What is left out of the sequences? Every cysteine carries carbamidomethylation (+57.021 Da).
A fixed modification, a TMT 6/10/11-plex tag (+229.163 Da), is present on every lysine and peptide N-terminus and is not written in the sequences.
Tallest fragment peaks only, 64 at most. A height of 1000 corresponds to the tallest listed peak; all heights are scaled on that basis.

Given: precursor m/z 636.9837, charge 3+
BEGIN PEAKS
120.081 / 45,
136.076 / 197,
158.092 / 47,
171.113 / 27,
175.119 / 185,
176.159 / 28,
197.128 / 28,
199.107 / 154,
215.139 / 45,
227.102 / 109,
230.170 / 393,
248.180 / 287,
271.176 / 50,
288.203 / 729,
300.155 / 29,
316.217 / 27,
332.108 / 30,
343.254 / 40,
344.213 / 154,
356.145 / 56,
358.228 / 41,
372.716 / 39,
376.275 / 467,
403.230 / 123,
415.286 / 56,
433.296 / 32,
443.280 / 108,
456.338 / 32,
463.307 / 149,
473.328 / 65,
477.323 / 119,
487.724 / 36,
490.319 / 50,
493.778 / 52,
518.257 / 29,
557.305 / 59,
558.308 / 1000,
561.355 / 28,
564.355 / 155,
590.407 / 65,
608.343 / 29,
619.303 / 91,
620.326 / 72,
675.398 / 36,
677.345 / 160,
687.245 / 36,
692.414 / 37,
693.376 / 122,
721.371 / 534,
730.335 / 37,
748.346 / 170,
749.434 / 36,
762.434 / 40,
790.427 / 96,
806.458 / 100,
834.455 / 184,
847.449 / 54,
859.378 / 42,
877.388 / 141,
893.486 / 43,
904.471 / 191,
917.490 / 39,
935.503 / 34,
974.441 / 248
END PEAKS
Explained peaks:
y1: 175.119
y2: 288.203
y3: 403.230
y4: 518.257
y5: 619.303
y6: 748.346
y7: 877.388
y8: 974.441
y8++: 487.724
b1: 344.213
b2: 443.280
b3: 558.308
b4: 721.371
b5: 834.455
b6: 935.503
y1-NH3: 158.092
y2-NH3: 271.176
y6-H2O: 730.335
y7-H2O: 859.378
b6-H2O: 917.490
a1: 316.217
a2: 415.286
a4: 693.376
a5: 806.458
int TP-CO: 171.113
int LT-H2O: 197.128
int TP: 199.107
int LT: 215.139
int PE: 227.102
int TN(deam)D: 332.108
int PEE: 356.145
int PEETN(deam)D: 687.245
Y immonium: 136.076
cleaved tag: 230.170
Best candidate: NVDYLTPEETN(deam)DLR (0.99)
Chemical formula: C79[13C]4H130N19[15N]O31 | Monoisotopic mass: 1907.9315 Da | Error: -1.2 ppm | Share of listed intensity explained: 68% | From protein: Hemocyanin type 1 (A0A7R6RYX0) | Position in protein: 858-871 | Measured neutral mass: 1907.929 Da

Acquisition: Organism of origin: Haliotis discus hannai. Sample conditions: run type: fraction series; material: cerebral ganglion; time of day: 00:00 (group D) and 12:00 (group L) mixed in TMT set. The enzyme used for digestion was trypsin. MS instrument: LTQ FT | fragmentation: HCD.